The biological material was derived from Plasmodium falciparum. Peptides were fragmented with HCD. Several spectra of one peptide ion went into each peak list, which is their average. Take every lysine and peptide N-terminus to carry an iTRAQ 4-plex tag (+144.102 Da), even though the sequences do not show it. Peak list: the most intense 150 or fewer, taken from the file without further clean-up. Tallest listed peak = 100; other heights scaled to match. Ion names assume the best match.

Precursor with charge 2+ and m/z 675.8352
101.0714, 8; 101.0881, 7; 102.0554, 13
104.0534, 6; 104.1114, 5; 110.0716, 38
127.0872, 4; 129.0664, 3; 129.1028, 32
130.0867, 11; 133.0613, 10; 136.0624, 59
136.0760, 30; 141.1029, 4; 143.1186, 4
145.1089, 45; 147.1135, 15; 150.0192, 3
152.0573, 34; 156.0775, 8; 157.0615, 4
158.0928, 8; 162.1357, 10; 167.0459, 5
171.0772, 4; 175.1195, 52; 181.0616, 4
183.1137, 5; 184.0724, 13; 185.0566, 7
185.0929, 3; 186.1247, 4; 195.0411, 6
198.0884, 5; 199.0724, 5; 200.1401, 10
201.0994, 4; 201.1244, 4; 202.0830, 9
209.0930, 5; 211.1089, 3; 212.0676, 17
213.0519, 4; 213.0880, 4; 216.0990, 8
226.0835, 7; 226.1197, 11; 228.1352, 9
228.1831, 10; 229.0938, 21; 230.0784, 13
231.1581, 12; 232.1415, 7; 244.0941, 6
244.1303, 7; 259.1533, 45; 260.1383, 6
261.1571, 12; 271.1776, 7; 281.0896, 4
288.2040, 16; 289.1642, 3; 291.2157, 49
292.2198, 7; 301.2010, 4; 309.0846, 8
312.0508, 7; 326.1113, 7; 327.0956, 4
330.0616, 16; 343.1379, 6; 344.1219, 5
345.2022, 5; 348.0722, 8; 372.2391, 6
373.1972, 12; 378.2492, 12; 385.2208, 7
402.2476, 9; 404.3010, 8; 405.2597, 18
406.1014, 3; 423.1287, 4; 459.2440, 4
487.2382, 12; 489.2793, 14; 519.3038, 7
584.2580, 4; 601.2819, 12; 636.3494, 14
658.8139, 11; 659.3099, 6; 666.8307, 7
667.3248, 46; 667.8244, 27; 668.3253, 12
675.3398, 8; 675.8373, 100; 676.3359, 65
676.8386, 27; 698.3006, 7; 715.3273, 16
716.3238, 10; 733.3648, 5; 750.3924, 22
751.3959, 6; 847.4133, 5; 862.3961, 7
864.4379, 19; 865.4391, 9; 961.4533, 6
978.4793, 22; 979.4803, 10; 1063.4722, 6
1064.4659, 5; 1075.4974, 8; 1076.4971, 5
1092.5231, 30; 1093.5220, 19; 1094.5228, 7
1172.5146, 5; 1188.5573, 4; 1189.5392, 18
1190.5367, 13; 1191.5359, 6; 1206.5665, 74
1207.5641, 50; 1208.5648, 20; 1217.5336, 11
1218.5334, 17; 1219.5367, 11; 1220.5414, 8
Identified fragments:
- 175.12: y1+ +R
- 288.20: y2+ +I
- 402.25: y3+ +N
- 489.28: y4+ +S
- 636.35: y5+ +F
- 750.39: y6+ +N
- 864.44: y7+ +N
- 978.48: y8+ +N
- 1092.52: y9+ +N
- 259.15: b1+ +N
- 373.20: b2+ +N
- 487.24: b3+ +N
- 601.28: b4+ +N
- 715.33: b5+ +N
- 862.40: b6+ +F
- 1063.47: b8+ +SN
- 158.09: y1-NH3+
- 271.18: y2-NH3+
- 385.22: y3-NH3+
- 733.36: y6-NH3+
- 847.41: y7-NH3+
- 961.45: y8-NH3+
- 1075.50: y9-NH3+
- 584.26: b4-NH3+
- 698.30: b5-NH3+
- 231.16: a1+
- 345.20: a2+
- 459.24: a3+
- 666.83: parent-H2O++
- 667.32: parent-NH3++
- 675.84: parent++
- 343.14: int(NNN)
- 145.11: cleaved tag
- 667.82: parent-NH3++ iso1
- 668.33: parent-NH3++ iso2
- 676.34: parent++ iso1
- 676.84: parent++ iso2
- 716.32: b5+ iso1
- 751.40: y6+ iso1
- 865.44: y7+ iso1
- 979.48: y8+ iso1
- 1064.47: b8+ iso1
- 1076.50: y9-NH3+ iso1
- 1093.52: y9+ iso1
- 1094.52: y9+ iso2
Ranking:
#1 NNNNNFSNIR (very strong)
Calculated monoisotopic mass: 1349.6558 Da; Bond coverage: 9 of 9